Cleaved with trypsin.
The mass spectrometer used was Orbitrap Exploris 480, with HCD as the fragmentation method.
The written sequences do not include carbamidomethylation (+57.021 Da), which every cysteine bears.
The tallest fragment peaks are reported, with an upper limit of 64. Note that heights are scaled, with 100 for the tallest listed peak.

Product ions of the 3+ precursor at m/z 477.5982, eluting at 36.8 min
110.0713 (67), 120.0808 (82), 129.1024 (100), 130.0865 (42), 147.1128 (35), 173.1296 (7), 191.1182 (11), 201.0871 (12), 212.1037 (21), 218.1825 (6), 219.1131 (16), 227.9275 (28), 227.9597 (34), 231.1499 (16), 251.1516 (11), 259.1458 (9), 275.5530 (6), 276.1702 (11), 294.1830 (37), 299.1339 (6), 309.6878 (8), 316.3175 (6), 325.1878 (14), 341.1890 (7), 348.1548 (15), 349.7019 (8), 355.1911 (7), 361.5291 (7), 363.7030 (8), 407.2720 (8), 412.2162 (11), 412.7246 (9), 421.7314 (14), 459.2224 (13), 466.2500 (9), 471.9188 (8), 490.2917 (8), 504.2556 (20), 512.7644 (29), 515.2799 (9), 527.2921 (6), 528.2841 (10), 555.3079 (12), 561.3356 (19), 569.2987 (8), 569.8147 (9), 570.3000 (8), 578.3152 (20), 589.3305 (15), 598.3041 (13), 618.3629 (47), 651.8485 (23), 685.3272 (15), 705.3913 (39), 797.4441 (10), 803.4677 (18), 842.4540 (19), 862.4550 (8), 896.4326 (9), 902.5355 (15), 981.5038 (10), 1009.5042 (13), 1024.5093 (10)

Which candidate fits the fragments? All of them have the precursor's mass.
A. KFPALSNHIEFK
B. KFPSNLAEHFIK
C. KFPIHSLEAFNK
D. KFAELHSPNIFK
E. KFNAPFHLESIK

Choose D, KFAELHSPNIFK. Count the b and y ions that match: 6 for A, 7 for B, 4 for C, 16 for D and 4 for E.

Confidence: 99%
Fragment assignments: 110.0713 (imm H) | 120.0808 (imm F) | 129.1024 (y1-H2O) | 130.0865 (y1-NH3) | 147.1128 (y1) | 191.1182 (internal FA-CO) | 201.0871 (internal AE) | 212.1037 (internal PN) | 219.1131 (internal FA) | 251.1516 (internal LH) | 259.1458 (b2-NH3) | 276.1702 (b2) | 294.1830 (y2) | 299.1339 (internal SPN) | 309.6878 (y5++) | 325.1878 (internal PNI) | 348.1548 (internal FAE) | 355.1911 (b6-NH3++) | 363.7030 (b6++) | 407.2720 (y3) | 412.7246 (y7-H2O++) | 421.7314 (y7++) | 459.2224 (b4-NH3) | 471.9188 (precursor-NH3+++) | 504.2556 (b9-NH3++) | 512.7644 (b9++) | 569.2987 (b10++) | 578.3152 (y10++) | 589.3305 (b5) | 618.3629 (y5) | 651.8485 (y11++) | 705.3913 (y6) | 842.4540 (y7) | 1024.5093 (b9)